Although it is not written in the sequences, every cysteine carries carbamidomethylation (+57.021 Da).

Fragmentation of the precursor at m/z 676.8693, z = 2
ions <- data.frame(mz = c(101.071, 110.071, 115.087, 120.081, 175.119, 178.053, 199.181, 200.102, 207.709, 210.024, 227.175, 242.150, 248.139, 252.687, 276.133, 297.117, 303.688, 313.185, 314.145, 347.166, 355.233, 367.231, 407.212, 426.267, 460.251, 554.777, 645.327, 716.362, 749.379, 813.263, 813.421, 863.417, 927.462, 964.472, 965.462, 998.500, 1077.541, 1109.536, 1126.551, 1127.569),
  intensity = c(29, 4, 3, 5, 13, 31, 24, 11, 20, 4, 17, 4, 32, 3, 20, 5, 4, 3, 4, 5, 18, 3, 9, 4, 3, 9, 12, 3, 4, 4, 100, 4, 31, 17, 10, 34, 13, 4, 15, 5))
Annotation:
y1 +R: 175.119
y3 +GD: 347.166
y4 +L: 460.251
y6 +GQ: 645.327
y7 +A: 716.362
y8 +P: 813.421
y8^2: 407.212
y9 +N: 927.462
y10 +A: 998.500
y11 +Q: 1126.551
b2 +LL: 227.175
b3 +Q: 355.233
b4 +A: 426.267
y11-17: 1109.536
y11-18^2: 554.777
a2: 199.181
internal-QA: 200.102
internal-LQ: 242.150
internal-LQA: 313.185
internal-QAN: 314.145
imm. Q: 101.071
Hits: {"LLQANPAGQLGDR": "very strong, 99%"}
PTMs: none
Elemental formula: C57H97N19O19
Backbone bonds with an ion: 9 of 12
From protein: ABC3 transporter permease C-terminal domain-containing protein (RAM_47535, A0A9R0P8Y1)
Residues: 124-136
Taxon: Amycolatopsis mediterranei
Measured neutral mass: 1351.724 Da
Order not shown by the fragments: G8-Q9, G11-D12

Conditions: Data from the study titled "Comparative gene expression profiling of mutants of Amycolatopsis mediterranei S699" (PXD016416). The sample under study is from Amycolatopsis mediterranei S699. The proteins had been digested by trypsin. Instrument: Q Exactive.